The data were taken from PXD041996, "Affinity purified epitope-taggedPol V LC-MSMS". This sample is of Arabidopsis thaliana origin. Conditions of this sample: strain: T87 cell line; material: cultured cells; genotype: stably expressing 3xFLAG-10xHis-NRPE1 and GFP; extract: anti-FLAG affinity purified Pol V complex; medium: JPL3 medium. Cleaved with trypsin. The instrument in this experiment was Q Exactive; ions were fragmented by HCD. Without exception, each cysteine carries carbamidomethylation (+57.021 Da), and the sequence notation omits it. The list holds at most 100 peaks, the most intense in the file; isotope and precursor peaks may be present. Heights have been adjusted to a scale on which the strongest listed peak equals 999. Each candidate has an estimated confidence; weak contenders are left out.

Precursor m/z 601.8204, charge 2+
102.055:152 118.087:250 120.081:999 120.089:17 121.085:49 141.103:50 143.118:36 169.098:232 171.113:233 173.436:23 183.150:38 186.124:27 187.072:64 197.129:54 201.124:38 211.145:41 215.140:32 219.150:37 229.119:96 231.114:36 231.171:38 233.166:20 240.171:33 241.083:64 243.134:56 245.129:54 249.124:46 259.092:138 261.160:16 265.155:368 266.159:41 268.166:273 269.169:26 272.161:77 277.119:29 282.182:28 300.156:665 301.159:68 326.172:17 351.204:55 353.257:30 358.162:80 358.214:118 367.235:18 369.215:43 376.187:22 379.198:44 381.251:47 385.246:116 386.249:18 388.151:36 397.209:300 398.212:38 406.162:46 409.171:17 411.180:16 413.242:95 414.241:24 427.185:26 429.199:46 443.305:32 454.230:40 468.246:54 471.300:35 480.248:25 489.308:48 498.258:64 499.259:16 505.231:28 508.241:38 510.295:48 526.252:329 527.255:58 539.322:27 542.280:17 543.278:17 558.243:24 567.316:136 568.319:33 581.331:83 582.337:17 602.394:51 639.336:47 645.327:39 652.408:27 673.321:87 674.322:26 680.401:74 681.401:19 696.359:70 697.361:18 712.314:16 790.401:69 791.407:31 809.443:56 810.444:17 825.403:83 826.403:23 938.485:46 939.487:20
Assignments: imm. F = 120.081; b3 = 300.156; y2 = 265.155; int PAVEE = 526.252; int GEIP = 397.209; int PAV = 268.166; y1 = 118.087; b2 = 171.113; int PA = 169.098; imm. E = 102.055; int EE = 259.092; a4 = 385.246; int VE = 229.119; b4 = 413.242; int PAVEEF = 673.321; b6 = 581.331; int VEE = 358.162; a3 = 272.161; b7 = 680.401; y7 = 790.401; b3 iso1 = 301.159; int EE-H2O = 241.083; int GE = 187.072; int PAVEE iso1 = 527.255; b8 = 809.443; int EI = 243.134; int PA-CO = 141.103; imm. F iso1 = 121.085; b5 = 510.295; int IPAV = 381.251; int EF-CO = 249.124; int AVEE = 429.199; int EEF = 406.162; b9 = 938.485; int IP = 211.145; y2 iso1 = 266.159; int VE-CO = 201.124; int IP-CO = 183.150; int GEIP iso1 = 398.212; int EEF-H2O = 388.151; a2 = 143.118; int EI-CO = 215.140; y7 iso1 = 791.407; int EF = 277.119; int IPA = 282.182; y4-H2O = 505.231; a7 = 652.408; int PAV iso1 = 269.169; int PAVEEF iso1 = 674.322; b4 iso1 = 414.241; y3-H2O = 376.187; b9 iso1 = 939.487; b7 iso1 = 681.401; a4 iso1 = 386.249; b8 iso1 = 810.444; b6 iso1 = 582.337
Sequence: IGEIPAVEEFV
How sure: very high, 99%
Lower-ranked matches: nothing close
Mods: none
Elemental formula: C56H87N11O18